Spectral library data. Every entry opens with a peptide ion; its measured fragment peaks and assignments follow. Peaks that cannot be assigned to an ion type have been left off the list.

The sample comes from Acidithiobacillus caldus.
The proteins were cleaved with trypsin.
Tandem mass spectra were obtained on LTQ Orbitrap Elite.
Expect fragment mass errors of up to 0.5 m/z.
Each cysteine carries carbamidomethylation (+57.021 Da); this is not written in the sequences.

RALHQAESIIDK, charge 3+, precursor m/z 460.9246
147.1	6	y_1
239.6	13	b_4 2+
244.1	3	y_2-H2O
262.1	14	y_2
303.7	57	b_5 2+
313.2	4	a_3
339.2	22	b_6 2+
341.2	11	b_3
375.2	13	y_3
403.7	22	b_7 2+
438.2	14	b_8-H2O 2+
443.2	33	y_8-H2O 2+
455.2	41	parent-H2O 3+
478.3	100	b_4
479.3	23	b_4 13C
494.8	25	b_9-H2O 2+
503.8	9	b_9 2+
560.4	7	b_10 2+
575.4	26	y_5
576.3	6	y_5 13C
617.9	31	b_11 2+
677.4	2	b_6
704.4	25	y_6
705.5	6	y_6 13C
775.5	48	y_7
806.4	1	b_7
886.5	3	y_8-NH3
887.5	1	y_8-NH3 13C
903.5	7	y_8
Confidence: very strong

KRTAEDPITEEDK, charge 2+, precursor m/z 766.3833
262.1	2	y_2
373.1	4	y_3-H2O
520.2	3	y_4
571.3	4	b_10 2+
586.3	8	b_5
621.2	9	y_5
622.2	2	y_5 13C
635.8	3	b_11 2+
684.3	5	b_6-NH3
693.3	30	b_12 2+ or y_12-H2O 2+
701.3	100	b_6
702.3	34	b_6 13C
757.3	19	parent-H2O 2+
813.3	5	y_7-H2O
831.4	64	y_7
883.5	4	a_8
911.5	7	b_8
912.5	5	b_8 13C
946.3	3	y_8
994.4	2	b_9-H2O
1141.5	3	b_10
1270.5	9	b_11
1271.6	3	b_11 13C
Confidence: very strong

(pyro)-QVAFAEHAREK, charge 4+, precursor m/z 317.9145
120.0	16	immonium F
129.0	5	y_1-H2O
183.1	17	a_2
211.0	9	b_2
254.1	5	a_3
280.8	55	y_7 3+
329.8	32	y_8 3+
353.5	100	y_9 3+
376.2	18	y_6-H2O 2+
385.2	17	y_6 2+
420.7	38	y_7 2+
Confidence: very strong